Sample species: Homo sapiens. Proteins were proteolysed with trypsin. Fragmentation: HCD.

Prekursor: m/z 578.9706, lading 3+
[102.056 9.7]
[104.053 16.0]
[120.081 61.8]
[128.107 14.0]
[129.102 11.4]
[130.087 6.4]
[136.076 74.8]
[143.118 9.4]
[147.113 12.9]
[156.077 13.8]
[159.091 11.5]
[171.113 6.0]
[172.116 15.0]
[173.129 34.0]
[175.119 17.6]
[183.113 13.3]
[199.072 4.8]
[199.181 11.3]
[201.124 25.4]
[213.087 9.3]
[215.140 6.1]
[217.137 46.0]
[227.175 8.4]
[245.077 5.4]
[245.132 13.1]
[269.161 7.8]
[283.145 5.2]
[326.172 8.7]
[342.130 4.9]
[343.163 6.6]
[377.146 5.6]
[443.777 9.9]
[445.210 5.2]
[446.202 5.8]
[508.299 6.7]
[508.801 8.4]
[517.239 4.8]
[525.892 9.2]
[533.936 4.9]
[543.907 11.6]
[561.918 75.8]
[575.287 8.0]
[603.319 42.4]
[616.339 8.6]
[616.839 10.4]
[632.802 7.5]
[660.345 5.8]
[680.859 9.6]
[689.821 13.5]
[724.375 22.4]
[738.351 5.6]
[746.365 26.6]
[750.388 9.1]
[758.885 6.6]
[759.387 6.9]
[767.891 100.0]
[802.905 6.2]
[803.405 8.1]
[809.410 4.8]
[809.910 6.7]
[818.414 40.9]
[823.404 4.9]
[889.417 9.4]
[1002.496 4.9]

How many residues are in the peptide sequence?
Its length is 15 residues.

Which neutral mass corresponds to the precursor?
By the relation M = (m/z − 1.00728) × 3, M is 1733.890 Da.

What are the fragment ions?
102.06: immonium E | 173.13: a2 | 175.12: y1 | 183.11: b2-H2O | 201.12: b2 | 443.78: y7++ | 508.30: y8++ | 508.80: y8++ isotope | 616.34: y10++ | 616.84: y10++ isotope | 680.86: y11++ | 724.38: y12++ | 758.89: y13-H2O++ | 759.39: y13-H2O++ isotope | 767.89: y13++ | 809.41: y14-H2O++ | 809.91: y14-H2O++ isotope | 818.41: y14++

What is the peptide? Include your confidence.
VTSSETDEIRELLSR, near certain